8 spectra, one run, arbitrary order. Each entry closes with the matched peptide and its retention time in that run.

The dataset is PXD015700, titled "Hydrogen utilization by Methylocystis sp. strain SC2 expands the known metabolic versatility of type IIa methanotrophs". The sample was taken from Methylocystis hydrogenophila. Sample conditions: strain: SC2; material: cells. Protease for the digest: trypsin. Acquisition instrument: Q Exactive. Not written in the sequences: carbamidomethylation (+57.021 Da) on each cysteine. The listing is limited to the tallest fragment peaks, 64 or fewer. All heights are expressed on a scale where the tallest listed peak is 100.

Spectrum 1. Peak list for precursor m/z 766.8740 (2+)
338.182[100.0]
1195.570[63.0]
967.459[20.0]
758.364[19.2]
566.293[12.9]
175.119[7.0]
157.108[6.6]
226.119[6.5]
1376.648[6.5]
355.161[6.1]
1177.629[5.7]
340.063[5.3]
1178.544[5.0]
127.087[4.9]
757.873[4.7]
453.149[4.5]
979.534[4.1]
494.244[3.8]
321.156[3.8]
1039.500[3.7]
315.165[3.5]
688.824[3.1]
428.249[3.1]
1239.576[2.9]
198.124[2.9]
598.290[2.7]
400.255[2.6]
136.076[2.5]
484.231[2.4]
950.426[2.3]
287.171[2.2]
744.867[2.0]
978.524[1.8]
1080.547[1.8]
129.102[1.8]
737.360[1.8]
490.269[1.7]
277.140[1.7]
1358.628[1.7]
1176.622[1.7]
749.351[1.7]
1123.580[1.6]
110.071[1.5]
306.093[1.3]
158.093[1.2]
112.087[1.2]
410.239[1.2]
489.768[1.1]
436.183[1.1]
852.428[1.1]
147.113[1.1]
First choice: RHAETSGLDIDYR, 99%
Ions assigned: H immonium 110.071 | R-NH3 immonium 112.087 | Y immonium 136.076 | y1-H2O 157.108 | y1-NH3 158.093 | y1 175.119 | b2-NH3 277.140 | y2-NH3 321.156 | y2 338.182 | y3-NH3 436.183 | b9++ 484.231 | b4 494.244 | y4 566.293 | b11++ 598.290 | y12++ 688.824 | precursor-H2O++ 757.873 | precursor-NH3++ 758.364 | b8 852.428 | b9-NH3 950.426 | b9 967.459 | y9 1039.500 | b10 1080.547 | b11-NH3 1178.544 | b11 1195.570 | y11 1239.576 | b12 1358.628 | y12 1376.648
Retention time: 35.3 min

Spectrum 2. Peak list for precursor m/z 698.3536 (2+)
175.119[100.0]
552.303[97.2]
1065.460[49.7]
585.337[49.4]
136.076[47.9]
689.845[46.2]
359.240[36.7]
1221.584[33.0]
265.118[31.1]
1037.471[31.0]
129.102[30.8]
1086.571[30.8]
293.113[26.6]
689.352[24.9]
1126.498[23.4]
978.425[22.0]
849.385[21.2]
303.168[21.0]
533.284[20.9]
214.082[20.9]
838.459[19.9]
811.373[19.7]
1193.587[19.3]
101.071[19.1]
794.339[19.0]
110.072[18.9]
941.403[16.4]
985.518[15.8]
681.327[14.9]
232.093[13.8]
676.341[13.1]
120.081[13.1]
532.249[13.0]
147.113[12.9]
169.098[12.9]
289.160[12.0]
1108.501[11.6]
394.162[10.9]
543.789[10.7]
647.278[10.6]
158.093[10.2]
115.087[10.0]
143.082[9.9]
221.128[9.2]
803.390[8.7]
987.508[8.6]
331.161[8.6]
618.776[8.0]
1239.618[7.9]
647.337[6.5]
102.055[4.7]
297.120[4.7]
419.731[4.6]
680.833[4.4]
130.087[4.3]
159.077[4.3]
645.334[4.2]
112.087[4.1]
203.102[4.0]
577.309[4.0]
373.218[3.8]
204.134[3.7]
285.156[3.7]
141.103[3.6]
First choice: YETFNRPEALR, 99%
Ions assigned: E immonium 102.055 | R-NH3 immonium 112.087 | F immonium 120.081 | Y immonium 136.076 | y1-NH3 158.093 | y1 175.119 | a2 265.118 | b2 293.113 | y3 359.240 | b3 394.162 | y7-NH3++ 419.731 | y9-NH3++ 543.789 | y9++ 552.303 | y5 585.337 | precursor-H2O++ 689.352 | precursor-NH3++ 689.845 | b6-NH3 794.339 | b6 811.373 | y7-NH3 838.459 | y8-NH3 985.518 | b8 1037.471 | y9-NH3 1086.571 | b9 1108.501 | b10 1221.584
Retention time: 41.2 min

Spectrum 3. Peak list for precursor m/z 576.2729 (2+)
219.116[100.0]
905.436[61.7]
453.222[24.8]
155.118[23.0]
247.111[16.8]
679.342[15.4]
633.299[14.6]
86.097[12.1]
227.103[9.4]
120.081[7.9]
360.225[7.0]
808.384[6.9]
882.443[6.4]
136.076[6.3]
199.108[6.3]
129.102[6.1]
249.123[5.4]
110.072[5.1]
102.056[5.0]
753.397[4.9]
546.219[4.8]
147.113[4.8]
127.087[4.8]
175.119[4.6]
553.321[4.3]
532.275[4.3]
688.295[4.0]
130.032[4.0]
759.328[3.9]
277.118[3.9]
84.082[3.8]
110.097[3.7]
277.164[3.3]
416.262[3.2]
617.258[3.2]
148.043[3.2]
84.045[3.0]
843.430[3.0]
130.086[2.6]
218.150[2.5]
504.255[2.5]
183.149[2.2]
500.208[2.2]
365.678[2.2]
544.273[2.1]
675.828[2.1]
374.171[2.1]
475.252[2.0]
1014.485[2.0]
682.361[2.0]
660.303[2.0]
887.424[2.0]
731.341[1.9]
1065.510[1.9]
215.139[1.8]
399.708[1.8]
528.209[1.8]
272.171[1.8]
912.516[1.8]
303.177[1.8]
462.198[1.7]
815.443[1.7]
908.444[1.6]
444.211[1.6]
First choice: M(+15.99)VPEFGDAAAK, 99%
Ions assigned: E-H2O immonium 84.045 | K-NH3 immonium 84.082 | E immonium 102.056 | F immonium 120.081 | y1-H2O 129.102 | y1-NH3 130.086 | y1 147.113 | internal-PE-CO 199.108 | y2 218.150 | a2 219.116 | internal-PE 227.103 | b2 247.111 | internal-EF-CO 249.123 | internal-EF 277.118 | y4 360.225 | internal-PEF 374.171 | y9++ 453.222 | y5 475.252 | y6 532.275 | precursor-CH4SO++ 544.273 | internal-PEFGD 546.219 | internal-PEFGDA 617.258 | y7 679.342 | y8 808.384 | y9-H2O 887.424 | y9 905.436
Retention time: 41.3 min

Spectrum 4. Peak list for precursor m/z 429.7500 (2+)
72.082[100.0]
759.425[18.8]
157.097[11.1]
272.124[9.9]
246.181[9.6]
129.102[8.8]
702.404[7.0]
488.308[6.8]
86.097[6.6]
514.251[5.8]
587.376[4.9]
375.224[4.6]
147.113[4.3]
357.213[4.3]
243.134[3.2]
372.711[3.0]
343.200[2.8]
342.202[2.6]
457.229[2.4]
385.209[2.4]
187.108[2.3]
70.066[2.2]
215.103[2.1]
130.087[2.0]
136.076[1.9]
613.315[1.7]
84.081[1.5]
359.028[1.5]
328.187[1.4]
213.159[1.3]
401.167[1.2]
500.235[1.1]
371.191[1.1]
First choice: VGDVIEVK, 99%
Ions assigned: V immonium 72.082 | K-NH3 immonium 84.081 | L/I immonium 86.097 | a2 129.102 | y1-NH3 130.087 | y1 147.113 | b2 157.097 | internal-DV-CO 187.108 | internal-VI 213.159 | internal-DV 215.103 | internal-IE 243.134 | y2 246.181 | b3 272.124 | internal-DVI 328.187 | internal-VIE 342.202 | a4 343.200 | y3-H2O 357.213 | b4 371.191 | y3 375.224 | internal-GDVI 385.209 | internal-DVIE 457.229 | y4 488.308 | y5 587.376 | b6 613.315 | y6 702.404 | y7 759.425
Retention time: 39.5 min

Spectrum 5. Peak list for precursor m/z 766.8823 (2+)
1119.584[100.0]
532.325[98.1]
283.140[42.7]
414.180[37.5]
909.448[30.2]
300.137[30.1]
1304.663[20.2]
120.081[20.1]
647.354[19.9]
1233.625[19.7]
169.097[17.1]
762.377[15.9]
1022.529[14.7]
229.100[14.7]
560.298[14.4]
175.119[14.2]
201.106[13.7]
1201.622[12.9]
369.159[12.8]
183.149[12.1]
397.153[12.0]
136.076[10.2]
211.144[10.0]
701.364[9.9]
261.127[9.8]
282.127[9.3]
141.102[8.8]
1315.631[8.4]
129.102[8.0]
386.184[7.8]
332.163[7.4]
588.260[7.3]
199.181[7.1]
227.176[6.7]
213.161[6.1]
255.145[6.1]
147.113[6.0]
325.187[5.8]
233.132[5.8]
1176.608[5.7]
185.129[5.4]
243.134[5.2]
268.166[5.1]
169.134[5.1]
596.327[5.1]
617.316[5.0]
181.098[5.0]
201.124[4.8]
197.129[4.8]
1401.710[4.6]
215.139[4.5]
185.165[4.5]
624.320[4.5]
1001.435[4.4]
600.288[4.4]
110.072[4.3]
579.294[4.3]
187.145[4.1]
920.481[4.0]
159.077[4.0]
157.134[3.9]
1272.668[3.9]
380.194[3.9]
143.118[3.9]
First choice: MPANPLFDDPIFR, 99%
Ions assigned: F immonium 120.081 | internal-PA-CO 141.102 | internal-PA 169.097 | y1 175.119 | internal-PL-CO 183.149 | a2 201.106 | internal-PL 211.144 | b2 229.100 | b3-H2O 282.127 | internal-PAN 283.140 | b3 300.137 | internal-NPL 325.187 | internal-PANP 380.194 | a4 386.184 | b4-NH3 397.153 | b4 414.180 | y4 532.325 | y9++ 560.298 | a6 596.327 | y10++ 617.316 | b6 624.320 | y5 647.354 | y12++ 701.364 | y6 762.377 | y7 909.448 | b9 1001.435 | y8 1022.529 | y9 1119.584 | y10 1233.625 | y11 1304.663 | y12 1401.710
Retention time: 101.6 min

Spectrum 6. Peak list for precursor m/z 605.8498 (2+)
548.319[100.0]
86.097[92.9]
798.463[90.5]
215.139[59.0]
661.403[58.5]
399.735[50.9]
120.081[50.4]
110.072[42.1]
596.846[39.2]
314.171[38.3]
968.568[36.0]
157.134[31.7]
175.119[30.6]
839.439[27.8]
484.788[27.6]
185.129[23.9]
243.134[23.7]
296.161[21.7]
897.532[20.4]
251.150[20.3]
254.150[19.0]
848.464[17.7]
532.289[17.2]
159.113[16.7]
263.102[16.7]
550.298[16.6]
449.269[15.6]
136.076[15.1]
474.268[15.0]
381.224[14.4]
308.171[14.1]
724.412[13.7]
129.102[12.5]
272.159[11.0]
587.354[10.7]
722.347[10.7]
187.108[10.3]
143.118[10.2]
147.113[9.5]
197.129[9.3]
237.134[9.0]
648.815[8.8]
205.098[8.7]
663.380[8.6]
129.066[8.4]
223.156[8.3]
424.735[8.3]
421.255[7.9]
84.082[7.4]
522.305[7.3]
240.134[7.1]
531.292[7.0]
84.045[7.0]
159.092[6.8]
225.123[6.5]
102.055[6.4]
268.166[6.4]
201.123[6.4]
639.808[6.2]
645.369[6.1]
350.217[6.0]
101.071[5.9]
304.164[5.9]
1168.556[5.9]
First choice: EIAVHLPYLR, 99%
Ions assigned: E-H2O immonium 84.045 | L/I immonium 86.097 | a1 102.055 | H immonium 110.072 | Y immonium 136.076 | internal-IA-CO 157.134 | y1 175.119 | internal-IA 185.129 | a2 215.139 | internal-HL-CO 223.156 | b2-H2O 225.123 | internal-VH 237.134 | b2 243.134 | internal-HL 251.150 | b3-H2O 296.161 | internal-AVH 308.171 | b3 314.171 | internal-VHL 350.217 | y6++ 399.735 | internal-IAVH 421.255 | y7++ 449.269 | y8++ 484.788 | a5 522.305 | y4-NH3 531.292 | b5-H2O 532.289 | y4 548.319 | b5 550.298 | precursor-H2O++ 596.846 | b6-H2O 645.369 | y5 661.403 | b6 663.380 | y6 798.463 | y7 897.532 | y8 968.568
Retention time: 73.8 min

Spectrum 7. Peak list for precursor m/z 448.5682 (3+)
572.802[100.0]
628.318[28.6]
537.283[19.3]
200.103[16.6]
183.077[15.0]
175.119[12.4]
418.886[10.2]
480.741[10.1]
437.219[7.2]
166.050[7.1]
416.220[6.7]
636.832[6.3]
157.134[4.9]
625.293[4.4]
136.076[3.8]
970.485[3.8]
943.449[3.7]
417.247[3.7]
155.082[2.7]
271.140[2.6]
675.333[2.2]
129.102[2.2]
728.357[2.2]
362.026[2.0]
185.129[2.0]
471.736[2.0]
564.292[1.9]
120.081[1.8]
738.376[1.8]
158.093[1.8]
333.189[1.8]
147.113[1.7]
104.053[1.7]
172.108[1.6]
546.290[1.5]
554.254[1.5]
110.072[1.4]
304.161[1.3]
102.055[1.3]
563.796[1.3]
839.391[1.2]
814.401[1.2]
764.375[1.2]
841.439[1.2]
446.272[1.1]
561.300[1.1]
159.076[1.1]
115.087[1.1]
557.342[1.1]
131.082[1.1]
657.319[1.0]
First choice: AQAIEREEIER, 99%
Ions assigned: E immonium 102.055 | internal-AI-CO 157.134 | y1-NH3 158.093 | a2 172.108 | y1 175.119 | b2-NH3 183.077 | internal-AI 185.129 | b2 200.103 | b3 271.140 | y2 304.161 | y6++ 416.220 | y3 417.247 | y7-H2O++ 471.736 | y7++ 480.741 | y8++ 537.283 | y4 546.290 | y9-H2O++ 563.796 | y9-NH3++ 564.292 | y9++ 572.802 | y10-NH3++ 628.318 | y10++ 636.832 | y5-H2O 657.319 | y5 675.333 | y6-NH3 814.401 | y7-NH3 943.449
Retention time: 25.0 min

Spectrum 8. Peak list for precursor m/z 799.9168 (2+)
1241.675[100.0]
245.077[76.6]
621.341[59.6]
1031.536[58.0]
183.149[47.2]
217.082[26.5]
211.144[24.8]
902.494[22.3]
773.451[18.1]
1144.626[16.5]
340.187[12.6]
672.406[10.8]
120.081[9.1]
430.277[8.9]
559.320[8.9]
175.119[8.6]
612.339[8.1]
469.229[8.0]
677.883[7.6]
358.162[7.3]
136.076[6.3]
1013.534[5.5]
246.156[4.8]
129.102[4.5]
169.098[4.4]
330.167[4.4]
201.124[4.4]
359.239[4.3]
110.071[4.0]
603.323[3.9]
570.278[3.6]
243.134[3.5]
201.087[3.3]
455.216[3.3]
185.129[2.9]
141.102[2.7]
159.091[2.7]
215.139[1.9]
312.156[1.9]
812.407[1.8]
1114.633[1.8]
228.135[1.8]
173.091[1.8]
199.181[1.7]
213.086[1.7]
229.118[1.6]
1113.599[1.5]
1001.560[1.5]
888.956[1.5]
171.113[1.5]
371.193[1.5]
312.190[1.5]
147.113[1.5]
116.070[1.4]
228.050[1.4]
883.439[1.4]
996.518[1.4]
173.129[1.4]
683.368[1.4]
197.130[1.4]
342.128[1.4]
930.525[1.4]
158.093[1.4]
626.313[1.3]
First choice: DEIPIEETLEALAR, 99%
Ions assigned: y1-NH3 158.093 | internal-EA-CO 173.091 | y1 175.119 | internal-IP-CO 183.149 | internal-AL 185.129 | internal-TL-H2O 197.130 | internal-EA 201.087 | internal-IP 211.144 | internal-TL 215.139 | a2 217.082 | internal-EI 243.134 | b2 245.077 | y2 246.156 | a3 330.167 | internal-EIP 340.187 | b3 358.162 | y3 359.239 | y4 430.277 | b4 455.216 | internal-PIEE 469.229 | y5 559.320 | internal-PIEET 570.278 | y11-H2O++ 612.339 | y11++ 621.341 | y6 672.406 | y12++ 677.883 | y7 773.451 | y8 902.494 | y9-H2O 1013.534 | y9 1031.536 | y10 1144.626 | y11 1241.675
Retention time: 113.5 min